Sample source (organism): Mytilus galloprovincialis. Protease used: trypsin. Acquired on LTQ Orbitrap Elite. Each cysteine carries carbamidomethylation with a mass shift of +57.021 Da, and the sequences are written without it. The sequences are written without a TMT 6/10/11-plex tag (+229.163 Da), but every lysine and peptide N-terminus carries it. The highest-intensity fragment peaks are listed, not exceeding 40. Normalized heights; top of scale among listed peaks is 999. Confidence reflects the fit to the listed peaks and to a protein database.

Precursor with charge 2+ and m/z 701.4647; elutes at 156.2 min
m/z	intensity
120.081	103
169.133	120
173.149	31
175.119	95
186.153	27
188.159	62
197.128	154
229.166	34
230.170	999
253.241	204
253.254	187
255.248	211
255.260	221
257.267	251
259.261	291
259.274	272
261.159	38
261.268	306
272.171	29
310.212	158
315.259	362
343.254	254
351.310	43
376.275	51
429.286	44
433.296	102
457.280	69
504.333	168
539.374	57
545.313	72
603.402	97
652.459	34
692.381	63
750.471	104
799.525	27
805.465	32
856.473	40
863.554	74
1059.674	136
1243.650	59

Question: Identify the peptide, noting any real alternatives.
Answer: {"IPVLFVAGK": "almost certain, 99%"}

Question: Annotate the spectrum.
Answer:
| m/z | ion |
|---|---|
| 230.170 | tag ion |
| 315.259 | a1 |
| 343.254 | b1 |
| 504.333 | y3 |
| 310.212 | internal-PVL |
| 1059.674 | y8 |
| 750.471 | y5 |
| 120.081 | immonium F |
| 433.296 | y2 |
| 603.402 | y4 |
| 863.554 | y6 |
| 457.280 | internal-PVLF |
| 539.374 | b3 |
| 376.275 | y1 |
| 652.459 | b4 |
| 799.525 | b5 |

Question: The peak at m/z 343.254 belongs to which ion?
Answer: The peak at m/z 343.254 comes from b1, that is, the first residue (I), charge 1+.

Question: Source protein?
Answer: Mitochondrial Rho GTPase 2 (MGAL_10B079972, A0A8B6C6F7), residues 326 to 334 (shared; other genes: 1).